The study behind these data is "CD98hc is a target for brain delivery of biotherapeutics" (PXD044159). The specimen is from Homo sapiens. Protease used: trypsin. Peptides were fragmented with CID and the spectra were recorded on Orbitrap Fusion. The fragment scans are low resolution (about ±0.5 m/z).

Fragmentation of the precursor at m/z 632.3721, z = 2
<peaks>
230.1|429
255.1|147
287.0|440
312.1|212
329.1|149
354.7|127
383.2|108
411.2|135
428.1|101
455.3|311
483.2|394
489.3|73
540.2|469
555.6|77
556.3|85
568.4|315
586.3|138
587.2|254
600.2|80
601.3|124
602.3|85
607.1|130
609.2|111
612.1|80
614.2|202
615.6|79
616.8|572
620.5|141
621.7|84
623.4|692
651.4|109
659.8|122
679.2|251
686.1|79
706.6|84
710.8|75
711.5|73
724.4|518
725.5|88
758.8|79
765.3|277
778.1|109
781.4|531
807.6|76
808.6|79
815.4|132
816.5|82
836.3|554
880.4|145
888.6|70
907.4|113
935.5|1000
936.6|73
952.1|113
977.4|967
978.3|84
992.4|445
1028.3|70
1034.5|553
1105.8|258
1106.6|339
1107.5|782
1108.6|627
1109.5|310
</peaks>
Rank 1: [TMT6plex]-GPVGPAGAVGPR - 0.99
PTMs: a TMT 6/10/11-plex tag on the N-terminus; Chemical formula: C53[13C]4H95N16[15N]O15; Monoisotopic mass: 1262.7298 Da; Cleavages seen: 9 of 11; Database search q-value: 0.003; Protein: Collagen alpha-2(I) chain (COL1A2, P08123); Species: Homo sapiens; Precursor neutral mass: 1262.730 Da; Order taken from the database: P5-A6, P11-R12
Labelled peaks:
- y2-NH3, 255.1
- b1, 287.0
- y3-NH3, 312.1
- y3, 329.1
- y4-NH3, 411.2
- y4, 428.1
- a3, 455.3
- b3, 483.2
- y11++, 489.3
- b4, 540.2
- y6, 556.3
- parent-H2O++, 623.4
- y8, 724.4
- y8 13C, 725.5
- b7, 765.3
- y9, 781.4
- b8, 836.3
- y10, 880.4
- b9, 935.5
- b9 13C, 936.6
- y11, 977.4
- y11 13C, 978.3
- b10, 992.4